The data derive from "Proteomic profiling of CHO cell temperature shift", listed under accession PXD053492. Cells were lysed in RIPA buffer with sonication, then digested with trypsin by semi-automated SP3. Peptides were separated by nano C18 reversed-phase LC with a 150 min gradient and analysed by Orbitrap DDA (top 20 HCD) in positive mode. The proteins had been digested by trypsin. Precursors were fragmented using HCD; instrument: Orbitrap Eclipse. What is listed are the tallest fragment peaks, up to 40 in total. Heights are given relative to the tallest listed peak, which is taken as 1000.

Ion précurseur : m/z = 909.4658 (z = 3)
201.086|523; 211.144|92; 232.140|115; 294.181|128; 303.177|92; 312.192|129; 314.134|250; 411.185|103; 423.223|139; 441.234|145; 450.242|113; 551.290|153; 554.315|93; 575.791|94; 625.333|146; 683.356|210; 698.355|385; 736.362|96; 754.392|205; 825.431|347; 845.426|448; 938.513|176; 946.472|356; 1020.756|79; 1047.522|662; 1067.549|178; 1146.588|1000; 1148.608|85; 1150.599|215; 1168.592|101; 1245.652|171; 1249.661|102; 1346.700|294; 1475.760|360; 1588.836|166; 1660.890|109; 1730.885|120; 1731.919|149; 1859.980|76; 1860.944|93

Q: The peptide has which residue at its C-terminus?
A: That is arginine (R).

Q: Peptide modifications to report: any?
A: Yes, the following: acetylation on the N-terminus.

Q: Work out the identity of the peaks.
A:
  232.140 y2 +GR
  303.177 y3 +A
  450.242 y4 +F
  551.290 y5 +T
  698.355 y6 +F
  845.426 y7 +F
  423.223 y7^2
  946.472 y8 +T
  1047.522 y9 +T
  1146.588 y10 +V
  1245.652 y11 +V
  1346.700 y12 +T
  1475.760 y13 +E
  1588.836 y14 +I
  1730.885 y16 +AA
  1859.980 y17 +E
  314.134 b3 +(+42.01)-AAE
  411.185 b4 +P
  736.362 b7-18
  201.086 AE internal
  211.144 PL internal
  294.181 PLT-18 internal
  312.192 PLT internal
  441.234 EPLT internal
  554.315 PLTEL internal
  683.356 PLTELE internal

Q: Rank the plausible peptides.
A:
1. (+42.01)-AAEPLTELEAAIETVVTTFFTFAGR [0.99]

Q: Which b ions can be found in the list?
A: b3 and b4.

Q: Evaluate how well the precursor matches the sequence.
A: The error is -3.5 ppm, given a calculated m/z of 909.4690.

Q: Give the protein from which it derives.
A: Protein S100-A13 (H671_1g1490, A0A061IR84), residues 2 to 26; it is shared, with other genes numbering 1.

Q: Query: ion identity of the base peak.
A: The peak at m/z 1146.588 belongs to y10, i.e. the last 10 residues (VTTFFTFAGR), charge 1+.